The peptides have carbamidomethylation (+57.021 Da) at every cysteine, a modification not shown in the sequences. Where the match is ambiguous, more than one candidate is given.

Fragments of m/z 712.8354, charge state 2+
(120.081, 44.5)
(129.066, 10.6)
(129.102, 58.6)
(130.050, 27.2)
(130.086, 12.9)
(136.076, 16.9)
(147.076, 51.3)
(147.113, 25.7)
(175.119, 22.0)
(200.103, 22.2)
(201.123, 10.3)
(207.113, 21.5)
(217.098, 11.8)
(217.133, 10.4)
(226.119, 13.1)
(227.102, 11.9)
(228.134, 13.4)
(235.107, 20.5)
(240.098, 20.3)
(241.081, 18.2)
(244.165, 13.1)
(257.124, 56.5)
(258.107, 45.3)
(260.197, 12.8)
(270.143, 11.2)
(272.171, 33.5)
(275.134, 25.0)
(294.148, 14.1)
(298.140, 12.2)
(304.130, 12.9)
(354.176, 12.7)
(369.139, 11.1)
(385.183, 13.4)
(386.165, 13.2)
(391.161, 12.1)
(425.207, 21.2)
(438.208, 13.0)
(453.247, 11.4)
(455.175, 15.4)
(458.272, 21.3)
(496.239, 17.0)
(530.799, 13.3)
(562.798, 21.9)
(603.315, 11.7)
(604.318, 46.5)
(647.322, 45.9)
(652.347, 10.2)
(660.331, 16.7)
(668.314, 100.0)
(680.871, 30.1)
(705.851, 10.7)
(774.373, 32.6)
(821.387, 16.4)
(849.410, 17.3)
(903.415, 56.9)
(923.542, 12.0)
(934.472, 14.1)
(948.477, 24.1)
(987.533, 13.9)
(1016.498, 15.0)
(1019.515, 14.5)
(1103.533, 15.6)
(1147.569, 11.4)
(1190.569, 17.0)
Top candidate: FSSSIENSDSPVR
Match confidence: 0.99
Other candidates: none
Formula: C59H93N17O24
Theoretical neutral mass: 1423.6579 Da
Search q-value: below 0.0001
Species: Homo sapiens
Observed mass: 1423.656 Da
Fragment assignments: 120.081 immonium F, 175.119 y1, 207.113 a2, 217.098 b2-H2O, 235.107 b2, 294.148 a3, 304.130 b3-H2O, 391.161 b4-H2O, 458.272 y4, 660.331 y6, 774.373 y7, 903.415 y8, 1016.498 y9, 1103.533 y10, 1190.569 y11

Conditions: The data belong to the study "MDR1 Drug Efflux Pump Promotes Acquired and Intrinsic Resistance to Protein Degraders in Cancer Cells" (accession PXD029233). Sample organism: Homo sapiens. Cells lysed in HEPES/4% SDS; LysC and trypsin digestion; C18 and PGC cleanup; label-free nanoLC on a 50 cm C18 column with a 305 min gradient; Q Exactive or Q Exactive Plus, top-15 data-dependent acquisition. Sample conditions: strain: SUM159; material: cancer cells; resistance: MZ1-resistant; extract: total proteome. The sample was digested using trypsin. These are HCD spectra.